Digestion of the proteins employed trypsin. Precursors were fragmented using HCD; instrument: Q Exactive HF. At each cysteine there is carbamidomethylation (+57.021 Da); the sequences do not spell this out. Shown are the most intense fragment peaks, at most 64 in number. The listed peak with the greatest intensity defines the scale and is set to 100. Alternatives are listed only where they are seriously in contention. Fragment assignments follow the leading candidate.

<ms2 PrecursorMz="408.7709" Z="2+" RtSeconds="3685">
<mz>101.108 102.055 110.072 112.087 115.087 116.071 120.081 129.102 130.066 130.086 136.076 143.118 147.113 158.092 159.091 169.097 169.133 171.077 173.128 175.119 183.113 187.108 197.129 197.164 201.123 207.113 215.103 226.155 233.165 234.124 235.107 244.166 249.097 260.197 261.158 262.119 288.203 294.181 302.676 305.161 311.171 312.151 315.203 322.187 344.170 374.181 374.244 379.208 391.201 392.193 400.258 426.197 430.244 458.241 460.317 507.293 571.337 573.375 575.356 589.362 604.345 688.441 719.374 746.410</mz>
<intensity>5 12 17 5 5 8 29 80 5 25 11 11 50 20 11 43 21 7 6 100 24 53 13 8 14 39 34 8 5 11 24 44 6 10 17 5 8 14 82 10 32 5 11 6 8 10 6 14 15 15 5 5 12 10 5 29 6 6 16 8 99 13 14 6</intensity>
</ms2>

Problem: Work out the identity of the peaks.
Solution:
- y1 +K, 147.113
- y2 +P, 244.166
- y3 +A, 315.203
- y5 +FL, 575.356
- y6 +L, 688.441
- b5, 573.375
- y1-H2O, 129.102
- y1-NH3, 130.086
- y2-H2O, 226.155
- a1, 101.108
- parent-NH3^2, 400.258
- Imm-F, 120.081

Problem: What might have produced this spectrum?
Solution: KLFLAPK (firm)

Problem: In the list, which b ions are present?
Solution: b5.

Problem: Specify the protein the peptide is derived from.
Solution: AP-3 complex subunit beta-2 (AP3B2, Q13367), residues 601 to 607.

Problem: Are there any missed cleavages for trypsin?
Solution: Yes; the enzyme missed 1, after K1.